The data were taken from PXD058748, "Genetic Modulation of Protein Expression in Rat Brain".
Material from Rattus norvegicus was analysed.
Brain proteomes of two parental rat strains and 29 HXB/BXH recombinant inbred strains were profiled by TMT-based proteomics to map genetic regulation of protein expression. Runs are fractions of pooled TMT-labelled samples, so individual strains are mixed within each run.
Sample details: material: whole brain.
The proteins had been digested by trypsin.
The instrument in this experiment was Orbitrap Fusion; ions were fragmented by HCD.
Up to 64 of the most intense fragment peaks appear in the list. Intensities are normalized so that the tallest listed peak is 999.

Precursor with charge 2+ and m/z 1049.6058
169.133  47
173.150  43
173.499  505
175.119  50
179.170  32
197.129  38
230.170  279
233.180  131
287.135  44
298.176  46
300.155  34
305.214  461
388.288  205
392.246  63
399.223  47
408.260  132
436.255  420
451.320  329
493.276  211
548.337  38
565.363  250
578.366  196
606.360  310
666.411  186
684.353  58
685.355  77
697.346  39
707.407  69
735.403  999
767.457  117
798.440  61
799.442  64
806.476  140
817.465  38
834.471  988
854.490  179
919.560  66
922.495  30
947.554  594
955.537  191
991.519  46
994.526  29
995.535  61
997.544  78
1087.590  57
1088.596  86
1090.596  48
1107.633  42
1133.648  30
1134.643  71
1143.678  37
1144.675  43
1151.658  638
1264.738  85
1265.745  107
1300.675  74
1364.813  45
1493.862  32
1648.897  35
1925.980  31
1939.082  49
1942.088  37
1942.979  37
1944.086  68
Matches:
1) (+304.21)-MGLEVIPVTSTTNK(+304.21), 99%
PTMs: a TMTpro tag on the N-terminus and a TMTpro tag on K14
Formula: C80[13C]14H162N18[15N]4O28S
Theoretical neutral mass: 2097.2001 Da
Cleavages seen: 12 of 13
Protein's organism: Rattus norvegicus
Order not shown by the fragments: P7-V8
Peak labels:
169.133 → internal PV-CO
197.129 → internal PV
298.176 → internal PVT
300.155 → internal GLE
305.214 → cleaved tag
399.223 → internal GLEV
408.260 → a1
436.255 → b1
451.320 → y1
493.276 → b2
548.337 → y2-NH3
565.363 → y2
578.366 → a3
606.360 → b3
666.411 → y3
707.407 → a4
735.403 → b4
767.457 → y4
806.476 → a5
834.471 → b5
854.490 → y5
919.560 → a6
947.554 → b6
955.537 → y6
1133.648 → y8-H2O
1143.678 → b8
1144.675 → b8 isotope
1151.658 → y8
1264.738 → y9
1265.745 → y9 isotope